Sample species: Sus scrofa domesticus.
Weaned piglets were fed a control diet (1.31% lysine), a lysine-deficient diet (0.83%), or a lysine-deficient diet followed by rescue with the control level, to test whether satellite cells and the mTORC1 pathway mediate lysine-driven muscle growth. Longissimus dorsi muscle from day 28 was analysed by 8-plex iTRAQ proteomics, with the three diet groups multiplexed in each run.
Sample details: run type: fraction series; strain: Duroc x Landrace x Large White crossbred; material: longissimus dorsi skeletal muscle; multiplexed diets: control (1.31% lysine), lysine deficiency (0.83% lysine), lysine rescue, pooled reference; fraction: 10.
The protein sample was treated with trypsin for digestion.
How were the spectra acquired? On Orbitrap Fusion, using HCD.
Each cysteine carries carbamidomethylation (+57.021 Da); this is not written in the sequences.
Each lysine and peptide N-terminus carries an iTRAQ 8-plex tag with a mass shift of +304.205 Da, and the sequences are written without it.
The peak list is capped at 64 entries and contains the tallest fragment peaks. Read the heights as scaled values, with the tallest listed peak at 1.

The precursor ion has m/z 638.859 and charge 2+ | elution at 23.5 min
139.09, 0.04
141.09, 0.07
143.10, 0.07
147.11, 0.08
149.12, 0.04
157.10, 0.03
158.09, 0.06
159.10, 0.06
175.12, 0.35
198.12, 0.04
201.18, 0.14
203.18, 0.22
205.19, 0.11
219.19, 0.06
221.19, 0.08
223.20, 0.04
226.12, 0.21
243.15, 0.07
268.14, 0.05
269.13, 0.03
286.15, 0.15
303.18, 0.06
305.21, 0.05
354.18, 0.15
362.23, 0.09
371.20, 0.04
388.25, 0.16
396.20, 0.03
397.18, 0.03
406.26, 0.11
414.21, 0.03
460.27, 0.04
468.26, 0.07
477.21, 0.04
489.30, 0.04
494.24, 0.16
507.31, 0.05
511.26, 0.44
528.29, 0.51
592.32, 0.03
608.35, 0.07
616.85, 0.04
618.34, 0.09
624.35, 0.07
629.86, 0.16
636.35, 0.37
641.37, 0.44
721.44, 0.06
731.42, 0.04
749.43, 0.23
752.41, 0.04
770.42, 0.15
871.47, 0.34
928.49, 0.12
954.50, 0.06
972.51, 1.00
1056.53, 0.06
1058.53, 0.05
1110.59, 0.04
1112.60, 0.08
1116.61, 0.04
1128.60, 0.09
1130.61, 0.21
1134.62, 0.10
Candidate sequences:
1) TTELPQQR - firm
Mods: only the fixed ones | Chemical formula: C47[13C]7H93N16[15N]O18 | Matched intensity: 51% | Backbone bonds with an ion: 6 of 7 | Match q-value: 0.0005
Ions assigned: 158.09 -> y1-NH3; 175.12 -> y1; 198.12 -> internal-PQ-CO; 226.12 -> internal-PQ; 286.15 -> y2-NH3; 303.18 -> y2; 354.18 -> internal-PQQ; 414.21 -> y3-NH3; 489.30 -> b2-H2O; 507.31 -> b2; 511.26 -> y4-NH3; 528.29 -> y4; 608.35 -> a3; 618.34 -> b3-H2O; 624.35 -> y5-NH3; 629.86 -> precursor-H2O^2; 636.35 -> b3; 641.37 -> y5; 721.44 -> a4; 731.42 -> b4-H2O; 749.43 -> b4; 752.41 -> y6-H2O; 770.42 -> y6; 871.47 -> y7